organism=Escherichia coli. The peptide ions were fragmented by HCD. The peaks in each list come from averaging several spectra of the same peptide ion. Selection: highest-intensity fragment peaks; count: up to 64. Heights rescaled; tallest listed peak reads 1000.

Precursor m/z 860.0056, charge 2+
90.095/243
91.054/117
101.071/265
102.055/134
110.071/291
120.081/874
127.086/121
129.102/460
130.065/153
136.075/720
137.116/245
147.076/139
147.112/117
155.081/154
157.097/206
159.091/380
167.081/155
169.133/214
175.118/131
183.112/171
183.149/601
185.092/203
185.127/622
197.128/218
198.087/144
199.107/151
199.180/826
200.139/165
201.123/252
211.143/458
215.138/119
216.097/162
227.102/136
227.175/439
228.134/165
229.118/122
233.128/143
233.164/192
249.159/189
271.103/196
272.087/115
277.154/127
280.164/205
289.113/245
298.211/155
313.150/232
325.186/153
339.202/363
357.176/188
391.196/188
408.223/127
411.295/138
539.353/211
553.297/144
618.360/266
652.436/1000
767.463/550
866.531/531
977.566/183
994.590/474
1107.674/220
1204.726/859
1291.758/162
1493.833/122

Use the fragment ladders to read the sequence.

A neutral mass of 1717.997 Da follows from the precursor at m/z 860.0056 with charge 2+.

y fragments, read from the C-terminus, starting with one water and one proton (19.018):
y1 185.127: +166.109 = R(+10.01)
y2 298.211: +113.084 = L/I
y3 411.295: +113.084 = L/I
y4 539.353: +128.058 = Q
y5 652.436: +113.083 = L/I
y6 767.463: +115.027 = D
y7 866.531: +99.068 = V
y8 994.590: +128.059 = Q
y9 1107.674: +113.084 = L/I
y10 1204.726: +97.052 = P
y11 1291.758: +87.032 = S
MH+ exceeds the last y ion by 427.25, corresponding to unidentified residues

So far the sequence reads {427.25}SPLQVDLQLLR[Label:13C(6)15N(4)], with masses in place of the unread parts. Mass does not tell L from I, so L stands for either.

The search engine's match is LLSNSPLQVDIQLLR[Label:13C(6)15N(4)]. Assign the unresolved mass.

427.25: LLSN, 427.243 by calculation
Peptide mass: 1717.997 Da (calculated).

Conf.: 0.99
Annotated peaks: {"Q immonium": 101.071, "y(1)": 185.127, "a(2)": 199.180, "b(2)": 227.175, "int SNS-H2O": 271.103, "int SNS": 289.113, "y(2)": 298.211, "int PLQ": 339.202, "int DIQ": 357.176, "y(3)": 411.295, "y(4)": 539.353, "int PLQVD": 553.297, "y(5)": 652.436, "y(6)": 767.463, "y(7)": 866.531, "y(8)-NH3": 977.566, "y(8)": 994.590, "y(9)": 1107.674, "y(10)": 1204.726, "y(11)": 1291.758}